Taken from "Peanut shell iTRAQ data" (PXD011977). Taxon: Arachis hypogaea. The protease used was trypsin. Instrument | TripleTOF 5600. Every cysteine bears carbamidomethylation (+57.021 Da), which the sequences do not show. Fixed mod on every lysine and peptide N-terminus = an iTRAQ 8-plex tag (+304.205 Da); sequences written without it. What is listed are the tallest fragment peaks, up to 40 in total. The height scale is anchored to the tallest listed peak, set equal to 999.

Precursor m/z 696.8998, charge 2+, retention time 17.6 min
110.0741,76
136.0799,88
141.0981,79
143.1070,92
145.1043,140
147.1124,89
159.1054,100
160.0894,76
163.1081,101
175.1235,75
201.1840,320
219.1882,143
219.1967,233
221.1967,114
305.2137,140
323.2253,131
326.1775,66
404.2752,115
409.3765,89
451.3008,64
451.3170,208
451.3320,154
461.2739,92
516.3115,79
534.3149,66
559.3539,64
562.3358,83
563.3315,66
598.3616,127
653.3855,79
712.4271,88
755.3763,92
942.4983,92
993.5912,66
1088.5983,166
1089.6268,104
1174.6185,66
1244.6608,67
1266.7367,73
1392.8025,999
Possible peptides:
#1 GTAFGGFK, highly likely
Molecular formula: C51[13C]14H101N15[15N]2O16 | Theoretical neutral mass: 1391.8023 Da | Explained intensity: 32% | Bond coverage: 3 of 7 | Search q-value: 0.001 | Precursor neutral mass: 1391.785 Da | Order not shown by the fragments: G1-A3, G5-F7
Interpreted peaks: 305.2137 = whole tag; 451.3170 = y1; 516.3115 = b3-H2O; 534.3149 = b3; 712.4271 = y4; 942.4983 = b7; 1392.8025 = parent